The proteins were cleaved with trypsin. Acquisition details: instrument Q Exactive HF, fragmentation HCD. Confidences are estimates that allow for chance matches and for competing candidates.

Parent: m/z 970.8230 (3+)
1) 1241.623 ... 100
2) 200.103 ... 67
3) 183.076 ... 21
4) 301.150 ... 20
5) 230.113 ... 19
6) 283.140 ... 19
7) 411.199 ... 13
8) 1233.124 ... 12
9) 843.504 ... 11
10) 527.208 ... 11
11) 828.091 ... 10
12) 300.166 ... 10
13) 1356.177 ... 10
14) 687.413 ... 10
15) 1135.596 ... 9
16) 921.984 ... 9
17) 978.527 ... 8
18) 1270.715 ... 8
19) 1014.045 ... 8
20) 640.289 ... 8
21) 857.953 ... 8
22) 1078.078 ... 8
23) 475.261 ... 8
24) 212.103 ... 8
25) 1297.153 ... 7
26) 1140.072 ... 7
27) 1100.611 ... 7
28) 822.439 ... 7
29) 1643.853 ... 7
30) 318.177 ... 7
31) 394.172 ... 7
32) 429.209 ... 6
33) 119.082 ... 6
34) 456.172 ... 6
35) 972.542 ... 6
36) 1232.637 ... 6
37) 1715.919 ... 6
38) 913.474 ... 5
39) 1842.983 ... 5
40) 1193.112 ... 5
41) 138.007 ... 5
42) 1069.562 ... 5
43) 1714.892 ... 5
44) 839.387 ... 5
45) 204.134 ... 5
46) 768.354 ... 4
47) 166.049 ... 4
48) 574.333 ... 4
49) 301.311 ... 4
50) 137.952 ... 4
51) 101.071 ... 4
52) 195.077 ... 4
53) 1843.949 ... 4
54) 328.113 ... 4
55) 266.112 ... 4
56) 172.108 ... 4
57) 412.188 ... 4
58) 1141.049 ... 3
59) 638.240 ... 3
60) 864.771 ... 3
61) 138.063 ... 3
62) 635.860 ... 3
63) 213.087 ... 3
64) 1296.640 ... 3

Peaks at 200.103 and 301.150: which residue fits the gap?
The spacing of 101.047 matches threonine (T), whose residue mass is 101.048.

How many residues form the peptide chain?
It contains 28 residues.

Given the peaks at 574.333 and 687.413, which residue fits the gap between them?
The interval measures 113.080 and matches leucine or isoleucine (L/I), residue mass 113.084.

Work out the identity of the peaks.
1241.623 (y24++), 200.103 (b2+), 183.076 (b2-NH3+), 301.150 (b3+), 230.113 (internal QT), 283.140 (b3-H2O+), 411.199 (b4-H2O+), 1233.124 (y24-NH3++), 843.504 (y8+), 527.208 (internal PDDQA), 1356.177 (y26++), 687.413 (y6+), 1135.596 (y22++), 921.984 (y18++), 978.527 (y19++), 1270.715 (y12+), 1014.045 (y20++), 640.289 (internal PDDQAI), 857.953 (y17++), 1078.078 (y21++), 475.261 (y4+), 212.103 (internal QT-H2O), 1297.153 (y25-NH3++), 1100.611 (y10+), 822.439 (y16++), 1643.853 (y16+), 429.209 (b4+), 456.172 (internal QPDD), 972.542 (y9+), 1232.637 (y24-H2O++), 913.474 (y18-NH3++), 1842.983 (y18+), 1193.112 (y23++), 1069.562 (y21-NH3++), 1714.892 (y17+), 204.134 (y2+), 574.333 (y5+), 101.071 (imm Q), 328.113 (internal PDD), 172.108 (a2+), 412.188 (b4-NH3+), 635.860 (y12++), 213.087 (internal PD), 1296.640 (b25++)

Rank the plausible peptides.
* AQTQPDDQAIQAGSTQGLQEGVLVRDGK (0.99)